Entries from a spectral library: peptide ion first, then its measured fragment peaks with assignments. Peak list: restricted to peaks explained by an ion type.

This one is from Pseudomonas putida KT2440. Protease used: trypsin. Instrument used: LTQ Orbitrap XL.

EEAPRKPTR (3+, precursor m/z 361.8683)
84.045 ... 39 = imm(E-H2O)
84.081 ... 55 = imm(K-NH3)
102.056 ... 14 = a1
175.119 ... 17 = y1
187.113 ... 8 = y3^2
241.081 ... 15 = b2-H2O
252.160 ... 8 = y6^3
275.839 ... 14 = y7^3
329.210 ... 4 = y5^2
355.865 ... 88 = prec-H2O^3
369.224 ... 4 = y6-NH3^2
373.221 ... 34 = y3
377.738 ... 98 = y6^2
382.255 ... 8 = int(PRK)
413.257 ... 100 = y7^2
477.774 ... 14 = y8^2
Assignment confidence: 99%